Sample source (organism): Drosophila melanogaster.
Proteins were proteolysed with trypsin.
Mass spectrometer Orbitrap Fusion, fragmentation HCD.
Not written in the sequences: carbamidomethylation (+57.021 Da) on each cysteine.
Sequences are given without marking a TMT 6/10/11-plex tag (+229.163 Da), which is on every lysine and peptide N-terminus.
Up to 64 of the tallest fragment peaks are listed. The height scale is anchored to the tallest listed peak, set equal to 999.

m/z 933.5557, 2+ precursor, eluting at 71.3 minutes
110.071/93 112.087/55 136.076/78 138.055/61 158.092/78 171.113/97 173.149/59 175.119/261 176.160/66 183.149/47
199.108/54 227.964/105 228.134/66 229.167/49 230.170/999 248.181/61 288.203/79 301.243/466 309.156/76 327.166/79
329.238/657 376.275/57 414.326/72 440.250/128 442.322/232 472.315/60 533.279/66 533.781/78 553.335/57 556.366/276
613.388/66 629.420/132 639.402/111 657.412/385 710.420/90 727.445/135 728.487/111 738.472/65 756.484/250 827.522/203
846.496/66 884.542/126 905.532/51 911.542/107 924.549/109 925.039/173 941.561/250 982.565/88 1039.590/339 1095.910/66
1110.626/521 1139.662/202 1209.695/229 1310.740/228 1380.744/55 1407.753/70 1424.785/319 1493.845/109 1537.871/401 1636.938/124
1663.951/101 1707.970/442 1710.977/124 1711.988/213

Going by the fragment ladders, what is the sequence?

Neutral mass 1865.097 Da (precursor m/z 933.5557, 2+).

Reading from the C-terminal end, the y series starts at water plus a proton (19.018):
y1 175.119: +156.101 = R
y2 288.203: +113.084 = L/I
y? 727.445: +439.242 = residues left unassigned
y? 982.565: +255.120 = residues left unassigned
y? 1039.590: +57.025 = G
y? 1110.626: +71.036 = A
y? 1209.695: +99.069 = V
y? 1310.740: +101.045 = T
y? 1424.785: +114.045 = N
y? 1537.871: +113.086 = L/I
From the end of the y ladder to the whole peptide (MH+): 328.23 = V with the terminal +229.16

b series | from N-terminus | start H+ (1.007):
b1 329.238: +328.231 = V with the terminal +229.16
b2 442.322: +113.084 = L/I
b3 556.366: +114.044 = N
b4 657.412: +101.046 = T
b5 756.484: +99.072 = V
b6 827.522: +71.038 = A
b7 884.542: +57.020 = G
b8 941.561: +57.019 = G
b10 1139.662: +198.101 = perhaps P + T (order unknown)

Together the steps give VLNTVAGG(198.101 Da)(439.242 Da)LR, with each open stretch written as its mass. L stands for leucine or isoleucine, which have the same mass.

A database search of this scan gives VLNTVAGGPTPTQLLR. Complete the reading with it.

198.101 = PT (calculated 198.100)
439.242 = PTQL (calculated 439.243)
Peptide mass: 1865.094 Da (calculated).

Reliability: 99%
Fragment matches:
ion	m/z
y1+	175.119
y2+	288.203
y6+	727.445
y9+	982.565
y10+	1039.590
y11+	1110.626
y12+	1209.695
y13+	1310.740
y14+	1424.785
y15+	1537.871
b1+	329.238
b2+	442.322
b3+	556.366
b4+	657.412
b5+	756.484
b6+	827.522
b7+	884.542
b8+	941.561
b10+	1139.662
y1-NH3+	158.092
y6-NH3+	710.420
y14-NH3+	1407.753
b4-H2O+	639.402
b5-H2O+	738.472
a1+	301.243
a2+	414.326
a4+	629.420
a5+	728.487
p-H2O++	924.549
p-NH3++	925.039
VA internal	171.113
PT internal	199.108
LN internal	228.134
PTQ-H2O internal	309.156
PTQ internal	327.166
PTQL internal	440.250
PTQLL internal	553.335
R-NH3 immonium	112.087
intact tag	230.170